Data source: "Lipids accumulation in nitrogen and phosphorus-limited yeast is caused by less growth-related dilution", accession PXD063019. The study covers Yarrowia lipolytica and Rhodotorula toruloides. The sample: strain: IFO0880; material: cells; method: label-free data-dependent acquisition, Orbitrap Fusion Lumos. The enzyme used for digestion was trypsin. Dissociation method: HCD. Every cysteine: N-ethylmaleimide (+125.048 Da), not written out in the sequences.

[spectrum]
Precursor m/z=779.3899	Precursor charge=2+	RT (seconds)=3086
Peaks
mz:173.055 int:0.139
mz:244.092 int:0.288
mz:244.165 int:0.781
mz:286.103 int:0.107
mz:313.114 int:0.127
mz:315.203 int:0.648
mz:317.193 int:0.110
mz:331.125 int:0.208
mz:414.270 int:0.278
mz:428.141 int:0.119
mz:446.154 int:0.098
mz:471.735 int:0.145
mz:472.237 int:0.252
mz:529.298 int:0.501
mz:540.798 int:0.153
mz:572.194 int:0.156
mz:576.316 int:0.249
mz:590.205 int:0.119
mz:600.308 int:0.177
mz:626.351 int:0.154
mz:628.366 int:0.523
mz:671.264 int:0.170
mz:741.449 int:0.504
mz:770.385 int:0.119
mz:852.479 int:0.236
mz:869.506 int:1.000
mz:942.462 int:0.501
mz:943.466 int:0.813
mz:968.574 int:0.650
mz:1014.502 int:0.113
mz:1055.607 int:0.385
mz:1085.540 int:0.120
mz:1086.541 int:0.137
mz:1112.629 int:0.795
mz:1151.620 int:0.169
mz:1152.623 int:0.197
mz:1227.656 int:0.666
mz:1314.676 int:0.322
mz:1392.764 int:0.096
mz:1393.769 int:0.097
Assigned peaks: 244.165 y2 +PK, 315.203 y3 +A, 414.270 y4 +V, 529.298 y5 +D, 628.366 y6 +V, 741.449 y7 +I, 869.506 y8 +Q, 968.574 y9 +V, 1055.607 y10 +S, 1112.629 y11 +G, 1227.656 y12 +D, 1314.676 y13 +S, 173.055 b2 +GD, 244.092 b3 +A, 331.125 b4 +S, 446.154 b5 +D, 590.205 b7 +GS, 852.479 y8-NH3, 313.114 b4-H2O, 428.141 b5-H2O, 572.194 b7-H2O, 671.264 b8-H2O, 770.385 prec-H2O^2
Sequence: GDASDGSVQIVDVAPK
Confidence in the match: almost certain
Precursor mass error: -1.9 ppm; Intensity explained: 71%; Cleavages seen: 13 of 15; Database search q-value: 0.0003; Residues the ladder does not order: G1-D2, P15-K16